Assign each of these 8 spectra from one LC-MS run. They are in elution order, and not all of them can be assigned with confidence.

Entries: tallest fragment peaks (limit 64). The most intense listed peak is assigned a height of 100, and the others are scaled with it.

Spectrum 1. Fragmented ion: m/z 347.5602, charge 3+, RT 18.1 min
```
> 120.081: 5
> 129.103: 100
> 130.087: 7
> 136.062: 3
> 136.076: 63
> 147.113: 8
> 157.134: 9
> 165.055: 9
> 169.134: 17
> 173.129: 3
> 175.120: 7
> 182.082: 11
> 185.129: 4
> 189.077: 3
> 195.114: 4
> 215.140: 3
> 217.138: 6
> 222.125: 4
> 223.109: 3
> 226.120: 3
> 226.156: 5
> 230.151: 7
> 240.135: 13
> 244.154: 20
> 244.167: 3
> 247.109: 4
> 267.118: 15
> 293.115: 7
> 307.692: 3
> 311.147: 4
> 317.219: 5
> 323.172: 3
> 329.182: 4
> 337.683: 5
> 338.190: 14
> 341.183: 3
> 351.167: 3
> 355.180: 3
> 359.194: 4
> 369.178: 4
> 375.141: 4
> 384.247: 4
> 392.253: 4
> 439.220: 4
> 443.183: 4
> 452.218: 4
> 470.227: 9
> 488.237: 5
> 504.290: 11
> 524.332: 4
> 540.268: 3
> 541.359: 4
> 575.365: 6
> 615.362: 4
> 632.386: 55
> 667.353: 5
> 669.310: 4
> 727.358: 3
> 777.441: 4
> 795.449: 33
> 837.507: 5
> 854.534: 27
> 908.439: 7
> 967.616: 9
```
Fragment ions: none
Suggested sequence: no confident match
Measured neutral mass: 1039.659 Da

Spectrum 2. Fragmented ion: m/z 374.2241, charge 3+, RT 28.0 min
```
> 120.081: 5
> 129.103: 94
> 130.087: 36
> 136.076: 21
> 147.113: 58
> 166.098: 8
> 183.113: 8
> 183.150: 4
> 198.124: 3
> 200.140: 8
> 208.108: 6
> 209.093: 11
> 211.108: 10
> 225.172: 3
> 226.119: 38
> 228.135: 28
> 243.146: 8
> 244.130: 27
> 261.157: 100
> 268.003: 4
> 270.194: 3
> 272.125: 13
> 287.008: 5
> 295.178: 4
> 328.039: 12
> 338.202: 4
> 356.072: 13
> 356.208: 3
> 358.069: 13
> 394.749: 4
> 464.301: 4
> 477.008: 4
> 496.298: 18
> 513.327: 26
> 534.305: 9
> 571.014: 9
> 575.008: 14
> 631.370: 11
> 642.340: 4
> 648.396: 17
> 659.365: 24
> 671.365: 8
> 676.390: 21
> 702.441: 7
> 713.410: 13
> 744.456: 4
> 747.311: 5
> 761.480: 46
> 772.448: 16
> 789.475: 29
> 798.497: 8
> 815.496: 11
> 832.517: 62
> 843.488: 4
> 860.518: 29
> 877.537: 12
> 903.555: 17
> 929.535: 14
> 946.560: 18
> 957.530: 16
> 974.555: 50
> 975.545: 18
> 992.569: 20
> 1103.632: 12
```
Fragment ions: 261.157 is y2+, 129.103 is y1-H2O+, 832.517 is a7+, 147.113 is y1+, 974.555 is b8+, 761.480 is a6+, 130.087 is y1-NH3+, 860.518 is b7+, 789.475 is b6+, 244.130 is y2-NH3+, 513.327 is b4+, 659.365 is b5-NH3+, 136.076 is imm Y, 676.390 is b5+, 946.560 is a8+, 496.298 is b4-NH3+, 648.396 is a5+, 772.448 is b6-NH3+, 957.530 is b8-NH3+, 243.146 is y2-H2O+, 843.488 is b7-NH3+, 270.194 is b2+
Suggested sequence: RISRYLANK (confidence 0.98)
Theoretical neutral mass: 1119.6513 Da | Error: -0.7 ppm | Taxon: Homo sapiens | Measured neutral mass: 1119.650 Da | Residues whose order the peaks leave open: R1-I2, S3-R4

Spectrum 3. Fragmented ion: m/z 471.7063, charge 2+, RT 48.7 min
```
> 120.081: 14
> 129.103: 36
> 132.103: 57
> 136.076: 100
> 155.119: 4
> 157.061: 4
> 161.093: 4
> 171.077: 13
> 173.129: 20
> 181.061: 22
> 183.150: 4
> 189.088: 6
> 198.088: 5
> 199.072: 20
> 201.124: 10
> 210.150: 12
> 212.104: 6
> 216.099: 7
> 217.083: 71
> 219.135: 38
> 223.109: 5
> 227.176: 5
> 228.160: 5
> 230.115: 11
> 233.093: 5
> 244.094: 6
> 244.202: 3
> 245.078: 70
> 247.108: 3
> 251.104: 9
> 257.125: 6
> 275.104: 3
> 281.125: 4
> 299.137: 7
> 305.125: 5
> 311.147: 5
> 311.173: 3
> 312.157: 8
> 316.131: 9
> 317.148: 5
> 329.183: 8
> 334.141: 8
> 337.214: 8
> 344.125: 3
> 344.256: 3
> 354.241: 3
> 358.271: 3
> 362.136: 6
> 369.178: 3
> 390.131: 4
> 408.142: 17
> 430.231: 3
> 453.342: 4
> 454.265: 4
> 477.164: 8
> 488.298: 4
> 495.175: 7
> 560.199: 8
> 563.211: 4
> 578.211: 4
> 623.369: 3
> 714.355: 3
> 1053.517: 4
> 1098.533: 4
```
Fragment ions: 136.076 is imm Y, 217.083 is a2+, 245.078 is b2+, 132.103 is y1+, 219.135 is y2+, 408.142 is b3+, 171.077 is int ST-H2O, 230.115 is int TQ, 201.124 is y2-H2O+, 251.104 is int YS, 477.164 is b4-H2O+, 329.183 is y3-H2O+, 495.175 is b4+, 216.099 is int QS, 299.137 is int STQ-H2O, 212.104 is int TQ-H2O, 189.088 is int ST, 233.093 is int YS-H2O, 198.088 is int QS-H2O, 317.148 is int STQ, 223.109 is int YS-CO, 578.211 is b5-H2O+, 390.131 is b3-H2O+, 161.093 is int ST-CO, 430.231 is y4-H2O+
Suggested sequence: DEYSTQSL (confidence 0.90)
Theoretical neutral mass: 941.3978 Da | Error: +0.3 ppm | Taxon: Homo sapiens | Measured neutral mass: 941.398 Da | Residues whose order the peaks leave open: D1-E2, T5-Q6

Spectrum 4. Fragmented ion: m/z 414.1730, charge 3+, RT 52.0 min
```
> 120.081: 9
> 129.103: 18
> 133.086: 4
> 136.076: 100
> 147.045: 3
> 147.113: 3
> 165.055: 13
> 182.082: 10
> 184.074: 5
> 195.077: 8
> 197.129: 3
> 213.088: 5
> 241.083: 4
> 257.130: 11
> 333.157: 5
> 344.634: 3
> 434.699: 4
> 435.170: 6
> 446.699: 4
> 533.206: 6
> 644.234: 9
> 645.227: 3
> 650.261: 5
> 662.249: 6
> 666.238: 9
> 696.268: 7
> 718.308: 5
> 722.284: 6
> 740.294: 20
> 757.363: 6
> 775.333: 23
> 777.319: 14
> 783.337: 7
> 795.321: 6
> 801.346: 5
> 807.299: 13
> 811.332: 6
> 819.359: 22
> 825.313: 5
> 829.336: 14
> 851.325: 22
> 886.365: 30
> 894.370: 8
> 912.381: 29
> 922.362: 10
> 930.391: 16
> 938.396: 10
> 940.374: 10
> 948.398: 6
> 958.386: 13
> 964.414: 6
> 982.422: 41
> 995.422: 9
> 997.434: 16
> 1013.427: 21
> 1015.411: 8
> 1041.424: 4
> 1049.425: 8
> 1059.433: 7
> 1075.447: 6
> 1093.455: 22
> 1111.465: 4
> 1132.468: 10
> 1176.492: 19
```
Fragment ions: none
Suggested sequence: unknown
Measured neutral mass: 1239.497 Da

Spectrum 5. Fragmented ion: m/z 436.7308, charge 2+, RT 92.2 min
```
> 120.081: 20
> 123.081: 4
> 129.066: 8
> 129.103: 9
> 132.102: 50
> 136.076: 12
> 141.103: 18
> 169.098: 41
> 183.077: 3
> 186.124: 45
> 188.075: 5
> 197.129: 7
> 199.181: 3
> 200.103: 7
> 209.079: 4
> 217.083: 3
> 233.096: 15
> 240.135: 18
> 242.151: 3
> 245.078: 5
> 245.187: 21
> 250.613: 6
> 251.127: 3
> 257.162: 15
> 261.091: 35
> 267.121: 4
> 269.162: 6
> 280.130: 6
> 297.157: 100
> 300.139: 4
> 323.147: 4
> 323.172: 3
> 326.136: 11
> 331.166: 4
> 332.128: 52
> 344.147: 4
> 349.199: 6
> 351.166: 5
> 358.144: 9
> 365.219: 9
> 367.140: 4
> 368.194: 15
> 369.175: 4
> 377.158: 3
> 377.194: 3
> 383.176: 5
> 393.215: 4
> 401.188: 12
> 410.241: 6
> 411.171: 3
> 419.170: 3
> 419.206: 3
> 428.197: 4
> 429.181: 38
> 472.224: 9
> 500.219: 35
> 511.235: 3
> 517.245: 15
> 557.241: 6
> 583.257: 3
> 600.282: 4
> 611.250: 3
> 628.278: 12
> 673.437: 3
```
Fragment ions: 332.128 is int AEM, 132.102 is y1+, 169.098 is b2+, 429.181 is int PAEM, 500.219 is b5+, 245.187 is y2+, 240.135 is b3+, 141.103 is a2+, 628.278 is b7+, 472.224 is a5+, 557.241 is b6+, 351.166 is b4-H2O+, 600.282 is a7+, 369.175 is b4+, 242.151 is int GAL
Suggested sequence: APAEMGALL (confidence 0.95)
Theoretical neutral mass: 871.4473 Da | Error: -0.3 ppm | Taxon: Homo sapiens | Measured neutral mass: 871.447 Da | Residues whose order the peaks leave open: A1-P2

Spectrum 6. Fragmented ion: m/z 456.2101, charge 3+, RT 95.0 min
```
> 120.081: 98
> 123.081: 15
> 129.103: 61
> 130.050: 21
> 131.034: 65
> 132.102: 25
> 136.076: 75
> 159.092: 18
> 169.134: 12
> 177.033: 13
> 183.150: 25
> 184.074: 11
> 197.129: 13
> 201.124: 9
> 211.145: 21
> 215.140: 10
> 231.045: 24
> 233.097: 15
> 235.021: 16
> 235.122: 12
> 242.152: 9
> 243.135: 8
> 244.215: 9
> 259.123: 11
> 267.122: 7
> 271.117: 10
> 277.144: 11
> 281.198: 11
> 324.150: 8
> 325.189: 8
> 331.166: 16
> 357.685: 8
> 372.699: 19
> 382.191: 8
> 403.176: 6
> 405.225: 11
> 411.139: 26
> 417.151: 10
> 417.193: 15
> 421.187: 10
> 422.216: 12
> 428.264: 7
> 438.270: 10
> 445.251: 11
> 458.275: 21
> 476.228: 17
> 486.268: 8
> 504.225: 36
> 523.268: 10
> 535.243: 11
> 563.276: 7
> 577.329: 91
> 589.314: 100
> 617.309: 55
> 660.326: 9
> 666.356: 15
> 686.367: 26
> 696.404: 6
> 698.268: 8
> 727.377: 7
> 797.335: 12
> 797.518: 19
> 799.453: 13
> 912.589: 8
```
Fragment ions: none
Suggested sequence: no confident match
Measured neutral mass: 1365.608 Da

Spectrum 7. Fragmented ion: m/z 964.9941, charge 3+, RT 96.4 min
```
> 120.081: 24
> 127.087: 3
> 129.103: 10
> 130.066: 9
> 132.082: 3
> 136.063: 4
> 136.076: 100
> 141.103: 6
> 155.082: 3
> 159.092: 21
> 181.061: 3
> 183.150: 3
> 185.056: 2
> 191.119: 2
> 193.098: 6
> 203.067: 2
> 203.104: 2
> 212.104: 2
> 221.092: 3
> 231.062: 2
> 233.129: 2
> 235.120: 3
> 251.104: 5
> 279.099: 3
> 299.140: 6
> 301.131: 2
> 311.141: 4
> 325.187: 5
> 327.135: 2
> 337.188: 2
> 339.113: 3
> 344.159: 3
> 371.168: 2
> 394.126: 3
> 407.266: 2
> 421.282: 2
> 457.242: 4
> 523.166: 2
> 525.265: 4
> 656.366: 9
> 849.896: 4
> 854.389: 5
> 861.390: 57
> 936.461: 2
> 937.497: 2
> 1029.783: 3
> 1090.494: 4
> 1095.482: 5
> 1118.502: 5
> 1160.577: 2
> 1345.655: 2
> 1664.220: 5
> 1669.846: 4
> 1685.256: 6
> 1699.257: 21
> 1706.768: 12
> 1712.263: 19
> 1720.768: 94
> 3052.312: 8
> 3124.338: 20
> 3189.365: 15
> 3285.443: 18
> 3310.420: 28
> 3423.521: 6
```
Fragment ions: none
Suggested sequence: no confident match
Measured neutral mass: 2891.960 Da

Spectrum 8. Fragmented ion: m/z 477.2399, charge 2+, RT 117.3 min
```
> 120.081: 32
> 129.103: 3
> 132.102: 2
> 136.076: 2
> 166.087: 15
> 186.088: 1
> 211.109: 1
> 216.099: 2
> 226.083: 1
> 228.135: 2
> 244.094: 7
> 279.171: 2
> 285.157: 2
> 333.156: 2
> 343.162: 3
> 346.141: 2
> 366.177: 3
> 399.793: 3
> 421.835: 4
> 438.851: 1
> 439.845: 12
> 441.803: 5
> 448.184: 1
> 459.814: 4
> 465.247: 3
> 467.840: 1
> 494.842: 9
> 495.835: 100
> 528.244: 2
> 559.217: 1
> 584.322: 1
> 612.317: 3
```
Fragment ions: 120.081 is imm F, 166.087 is y1+, 244.094 is b2+, 343.162 is b3+, 528.244 is b5+, 216.099 is a2+, 333.156 is int QGF, 279.171 is y2+, 285.157 is int VQG, 226.083 is b2-H2O+
Suggested sequence: NEVQGFLF (confidence 0.85); alternatively another sequence or form (confidence 0.15)
Theoretical neutral mass: 952.4654 Da | Error: -0.2 ppm | Taxon: Homo sapiens | Measured neutral mass: 952.465 Da | Residues whose order the peaks leave open: N1-E2, Q4-G5

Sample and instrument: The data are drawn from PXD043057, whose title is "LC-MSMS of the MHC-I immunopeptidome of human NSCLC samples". Taxon: Homo sapiens. Recorded for this sample: material: lung tumor tissue; clinical group: non-small cell lung carcinoma; extract: MHC class I immunoprecipitation (W6/32), eluted peptides. No enzymatic digestion preceded the measurement of these peptides. Tandem mass spectra were obtained on orbitrap.